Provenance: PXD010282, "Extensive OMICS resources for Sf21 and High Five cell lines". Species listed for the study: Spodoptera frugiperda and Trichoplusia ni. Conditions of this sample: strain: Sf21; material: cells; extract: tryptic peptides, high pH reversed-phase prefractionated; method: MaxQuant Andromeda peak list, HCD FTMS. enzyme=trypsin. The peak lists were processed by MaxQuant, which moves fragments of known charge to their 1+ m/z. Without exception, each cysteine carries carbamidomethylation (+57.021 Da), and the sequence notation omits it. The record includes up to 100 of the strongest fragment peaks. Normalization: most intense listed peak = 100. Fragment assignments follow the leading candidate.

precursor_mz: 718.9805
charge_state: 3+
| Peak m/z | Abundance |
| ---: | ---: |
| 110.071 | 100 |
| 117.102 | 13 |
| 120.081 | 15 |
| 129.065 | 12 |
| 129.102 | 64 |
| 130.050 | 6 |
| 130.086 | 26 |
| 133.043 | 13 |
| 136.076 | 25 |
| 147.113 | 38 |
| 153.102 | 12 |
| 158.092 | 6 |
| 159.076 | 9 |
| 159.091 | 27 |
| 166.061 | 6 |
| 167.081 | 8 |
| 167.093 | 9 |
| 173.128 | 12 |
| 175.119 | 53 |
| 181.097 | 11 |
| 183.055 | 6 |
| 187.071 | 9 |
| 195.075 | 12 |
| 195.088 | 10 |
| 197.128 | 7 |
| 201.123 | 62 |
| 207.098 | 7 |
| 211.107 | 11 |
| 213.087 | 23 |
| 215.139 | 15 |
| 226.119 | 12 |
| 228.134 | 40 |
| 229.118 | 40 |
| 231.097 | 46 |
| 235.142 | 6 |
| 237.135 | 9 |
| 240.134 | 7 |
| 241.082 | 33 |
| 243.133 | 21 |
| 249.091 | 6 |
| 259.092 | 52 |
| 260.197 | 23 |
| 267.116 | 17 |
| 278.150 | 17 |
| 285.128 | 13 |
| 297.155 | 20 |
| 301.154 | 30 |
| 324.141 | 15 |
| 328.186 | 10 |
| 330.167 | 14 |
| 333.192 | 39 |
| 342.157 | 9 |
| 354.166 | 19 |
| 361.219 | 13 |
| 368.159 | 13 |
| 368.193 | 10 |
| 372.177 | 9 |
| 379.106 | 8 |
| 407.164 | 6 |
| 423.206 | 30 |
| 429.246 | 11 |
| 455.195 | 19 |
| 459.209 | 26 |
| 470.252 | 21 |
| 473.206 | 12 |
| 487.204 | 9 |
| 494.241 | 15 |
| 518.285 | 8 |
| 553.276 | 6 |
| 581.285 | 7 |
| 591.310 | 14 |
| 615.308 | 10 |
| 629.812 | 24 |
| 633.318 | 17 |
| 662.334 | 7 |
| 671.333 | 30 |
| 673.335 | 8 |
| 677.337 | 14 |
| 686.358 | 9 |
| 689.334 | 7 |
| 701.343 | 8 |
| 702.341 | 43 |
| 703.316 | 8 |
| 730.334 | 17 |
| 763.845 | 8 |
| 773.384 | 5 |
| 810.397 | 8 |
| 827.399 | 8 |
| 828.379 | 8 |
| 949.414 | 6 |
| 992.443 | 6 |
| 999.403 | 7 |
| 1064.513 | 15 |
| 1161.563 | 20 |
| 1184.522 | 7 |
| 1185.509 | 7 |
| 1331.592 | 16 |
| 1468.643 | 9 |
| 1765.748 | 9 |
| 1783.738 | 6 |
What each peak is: 147.113 is y1 +K, 333.192 is y2 +W, 470.252 is y3 +H, 633.318 is y4 +Y, 827.399 is y6 +GH, 1184.522 is y9 +DNQ, 1331.592 is y10 +F, 1468.643 is y11 +H, 1783.738 is y14 +EEG, 259.092 is b2 +EE, 372.177 is b3 +L, 129.102 is y1-H2O, 130.086 is y1-NH3, 1765.748 is y14-H2O, 241.082 is b2-H2O, 354.166 is b3-H2O, 231.097 is a2, 342.157 is GHF internal, 110.071 is imm. H, 120.081 is imm. F, 136.076 is imm. Y, 159.091 is imm. W
Peptide matches:
1) EELEEGHFDNQGHYHWK, confident, 99%
PTMs: none | Calculated mass: 2153.9191 Da | Mass error: +0.3 ppm | Intensity explained: 35% | Bonds covered: 10 of 16 | Order not fixed by the main ion series: E4-G6, D9-Q11, G12-H13